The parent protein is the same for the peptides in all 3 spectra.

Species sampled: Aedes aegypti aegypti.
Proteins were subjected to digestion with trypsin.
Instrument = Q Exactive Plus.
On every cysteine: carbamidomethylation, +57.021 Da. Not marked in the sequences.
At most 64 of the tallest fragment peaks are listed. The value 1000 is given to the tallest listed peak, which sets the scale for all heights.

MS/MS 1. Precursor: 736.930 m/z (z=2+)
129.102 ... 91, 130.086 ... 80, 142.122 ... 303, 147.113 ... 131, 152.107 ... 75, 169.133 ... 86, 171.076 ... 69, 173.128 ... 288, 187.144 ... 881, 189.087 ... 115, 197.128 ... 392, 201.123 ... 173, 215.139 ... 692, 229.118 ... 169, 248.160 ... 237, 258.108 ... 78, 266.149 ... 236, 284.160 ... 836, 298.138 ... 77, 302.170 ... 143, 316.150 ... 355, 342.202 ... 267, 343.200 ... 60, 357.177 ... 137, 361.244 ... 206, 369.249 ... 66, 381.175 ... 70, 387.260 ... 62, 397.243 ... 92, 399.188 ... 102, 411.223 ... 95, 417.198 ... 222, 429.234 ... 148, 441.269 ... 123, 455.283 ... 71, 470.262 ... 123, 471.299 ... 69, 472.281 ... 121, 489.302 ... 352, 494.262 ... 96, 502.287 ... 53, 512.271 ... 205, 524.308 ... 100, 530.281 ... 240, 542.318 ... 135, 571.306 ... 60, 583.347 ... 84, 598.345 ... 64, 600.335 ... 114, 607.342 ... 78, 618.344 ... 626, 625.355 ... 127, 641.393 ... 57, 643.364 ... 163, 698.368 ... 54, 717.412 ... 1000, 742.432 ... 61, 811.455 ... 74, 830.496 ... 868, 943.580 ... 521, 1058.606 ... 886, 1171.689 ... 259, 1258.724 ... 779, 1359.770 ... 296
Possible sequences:
1) ITSLDLLVEQLTK (very high)
Fragment annotation: 129.102 y1-H2O, 130.086 y1-NH3, 147.113 y1, 171.076 TS-H2O internal, 173.128 SL-CO internal, 187.144 a2, 189.087 TS internal, 197.128 b2-H2O, 201.123 SL internal, 215.139 b2, 229.118 LD internal, 248.160 y2, 258.108 EQ internal, 284.160 b3-H2O, 298.138 SLD-H2O internal, 302.170 b3, 316.150 SLD internal, 342.202 LDL internal, 357.177 VEQ internal, 361.244 y3, 397.243 b4-H2O, 417.198 TSLD internal, 429.234 SLDL internal, 441.269 DLLV internal, 455.283 LDLL internal, 470.262 LVEQ internal, 489.302 y4, 502.287 a5, 512.271 b5-H2O, 530.281 b5, 600.335 y5-H2O, 618.344 y5, 625.355 b6-H2O, 643.364 b6, 717.412 y6, 830.496 y7, 943.580 y8, 1058.606 y9, 1171.689 y10, 1258.724 y11, 1359.770 y12

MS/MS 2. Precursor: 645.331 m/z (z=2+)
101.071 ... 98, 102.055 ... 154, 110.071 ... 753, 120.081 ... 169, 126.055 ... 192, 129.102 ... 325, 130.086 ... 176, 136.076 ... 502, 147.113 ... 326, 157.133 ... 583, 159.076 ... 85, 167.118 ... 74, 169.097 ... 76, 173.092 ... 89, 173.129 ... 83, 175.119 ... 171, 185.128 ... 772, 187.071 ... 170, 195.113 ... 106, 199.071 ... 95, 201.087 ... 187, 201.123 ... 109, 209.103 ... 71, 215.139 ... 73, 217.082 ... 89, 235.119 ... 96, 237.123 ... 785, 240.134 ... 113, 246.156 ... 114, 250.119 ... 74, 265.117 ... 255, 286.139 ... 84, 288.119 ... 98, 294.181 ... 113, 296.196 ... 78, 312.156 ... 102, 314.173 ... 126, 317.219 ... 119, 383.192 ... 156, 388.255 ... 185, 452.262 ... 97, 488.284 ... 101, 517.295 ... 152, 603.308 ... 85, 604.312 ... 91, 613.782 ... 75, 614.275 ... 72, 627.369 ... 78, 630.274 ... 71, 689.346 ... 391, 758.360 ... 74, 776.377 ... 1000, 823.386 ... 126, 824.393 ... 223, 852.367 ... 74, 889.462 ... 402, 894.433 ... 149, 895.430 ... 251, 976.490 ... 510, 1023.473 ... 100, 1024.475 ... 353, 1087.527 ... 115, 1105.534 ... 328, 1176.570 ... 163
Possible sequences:
1) LAESLSGDEAGIK (very high)
Fragment annotation: 102.055 Imm-E, 129.102 y1-H2O, 130.086 y1-NH3, 147.113 y1, 157.133 a2, 167.118 b2-H2O, 173.092 AE-CO internal, 173.129 SL-CO internal, 185.128 b2, 199.071 ES-H2O internal, 201.087 AE internal, 201.123 SL internal, 217.082 ES internal, 288.119 AES internal, 314.173 b3, 317.219 y3, 383.192 b4-H2O, 388.255 y4, 517.295 y5, 689.346 y7, 758.360 y8-H2O, 776.377 y8, 889.462 y9, 976.490 y10, 1087.527 y11-H2O, 1105.534 y11, 1176.570 y12

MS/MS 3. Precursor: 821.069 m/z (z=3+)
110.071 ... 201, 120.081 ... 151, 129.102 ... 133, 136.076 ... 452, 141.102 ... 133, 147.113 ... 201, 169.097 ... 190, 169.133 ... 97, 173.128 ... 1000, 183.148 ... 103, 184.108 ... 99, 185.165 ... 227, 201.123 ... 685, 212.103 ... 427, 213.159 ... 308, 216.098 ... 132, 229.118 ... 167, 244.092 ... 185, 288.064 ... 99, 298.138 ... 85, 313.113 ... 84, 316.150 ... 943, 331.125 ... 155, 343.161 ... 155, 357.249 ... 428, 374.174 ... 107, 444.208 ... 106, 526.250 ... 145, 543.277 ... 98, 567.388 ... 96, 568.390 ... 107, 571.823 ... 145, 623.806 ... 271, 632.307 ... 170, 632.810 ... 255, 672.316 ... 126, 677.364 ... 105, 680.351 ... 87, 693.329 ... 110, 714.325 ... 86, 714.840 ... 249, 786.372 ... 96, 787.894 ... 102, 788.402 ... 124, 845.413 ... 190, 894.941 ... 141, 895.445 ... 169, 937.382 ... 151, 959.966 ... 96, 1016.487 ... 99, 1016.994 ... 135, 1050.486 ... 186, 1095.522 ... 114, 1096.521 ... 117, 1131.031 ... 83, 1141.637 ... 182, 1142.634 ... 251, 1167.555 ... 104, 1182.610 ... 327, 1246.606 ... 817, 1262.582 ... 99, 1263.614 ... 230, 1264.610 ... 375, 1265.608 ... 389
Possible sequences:
1) SLDLDEVDTNLPVIEDNREM(+15.99)K (high)
Fragment annotation: 129.102 y1-H2O, 147.113 y1, 173.128 a2, 185.165 VI-CO internal, 201.123 b2, 213.159 VI internal, 216.098 TN internal, 229.118 LD internal, 298.138 b3-H2O, 313.113 DTN-H2O internal, 316.150 b3, 331.125 DTN internal, 444.208 DTNL internal, 526.250 b5-H2O, 623.806 y10 2+, 680.351 y11 2+, 693.329 y5, 787.894 y13 2+, 788.402 y13 2+ 13C, 845.413 y14 2+, 894.941 y15 2+, 895.445 y15 2+ 13C, 1050.486 y8, 1131.031 y19 2+, 1182.610 y10-CH4SO, 1246.606 y10

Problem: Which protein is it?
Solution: AAEL003404-PB (AaeL_AAEL003404, A0A1S4F4Q7).

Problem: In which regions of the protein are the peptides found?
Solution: ITSLDLLVEQLTK (109-121), SLDLDEVDTNLPVIEDNREMK (250-270), LAESLSGDEAGIK (541-553).

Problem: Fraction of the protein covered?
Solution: Covered: 47 of 747 residues = 6%.